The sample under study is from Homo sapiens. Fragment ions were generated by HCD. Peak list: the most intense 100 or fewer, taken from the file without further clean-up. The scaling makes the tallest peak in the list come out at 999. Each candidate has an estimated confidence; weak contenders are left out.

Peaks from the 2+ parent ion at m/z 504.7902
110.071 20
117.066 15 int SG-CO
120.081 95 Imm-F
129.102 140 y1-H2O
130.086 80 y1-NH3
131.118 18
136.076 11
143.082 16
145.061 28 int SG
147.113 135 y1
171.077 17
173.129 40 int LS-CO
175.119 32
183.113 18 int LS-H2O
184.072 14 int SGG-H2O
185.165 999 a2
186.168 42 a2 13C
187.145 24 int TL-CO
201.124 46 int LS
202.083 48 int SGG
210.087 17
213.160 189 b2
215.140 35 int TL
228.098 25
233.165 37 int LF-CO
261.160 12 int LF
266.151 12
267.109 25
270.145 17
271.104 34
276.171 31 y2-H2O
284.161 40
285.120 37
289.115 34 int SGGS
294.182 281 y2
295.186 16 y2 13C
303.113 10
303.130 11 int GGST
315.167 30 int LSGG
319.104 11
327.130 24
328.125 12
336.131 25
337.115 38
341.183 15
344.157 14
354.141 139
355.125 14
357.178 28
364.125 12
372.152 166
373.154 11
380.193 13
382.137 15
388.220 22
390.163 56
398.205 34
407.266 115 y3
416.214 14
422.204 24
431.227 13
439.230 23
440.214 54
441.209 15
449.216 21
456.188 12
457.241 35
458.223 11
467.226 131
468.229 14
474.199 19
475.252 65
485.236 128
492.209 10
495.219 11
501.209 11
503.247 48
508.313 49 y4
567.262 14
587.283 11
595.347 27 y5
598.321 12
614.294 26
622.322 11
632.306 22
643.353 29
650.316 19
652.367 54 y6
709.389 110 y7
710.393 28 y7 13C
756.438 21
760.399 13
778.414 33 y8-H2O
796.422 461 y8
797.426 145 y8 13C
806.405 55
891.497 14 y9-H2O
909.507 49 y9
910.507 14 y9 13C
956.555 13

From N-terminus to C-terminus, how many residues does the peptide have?
Number of residues: 10.

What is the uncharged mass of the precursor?
That works out to 1007.566 Da: (m/z − 1.00728) × 2.

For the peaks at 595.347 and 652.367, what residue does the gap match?
Between the peaks lies a gap of 57.020, matching glycine (G), for which the residue mass is 57.021.

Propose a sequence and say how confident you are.
1) VLSGGSTLFK (0.99)

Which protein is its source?
Beta-centractin (ACTR1B, P42025), residues 299 to 308; the same sequence is also encoded elsewhere (other genes: 1).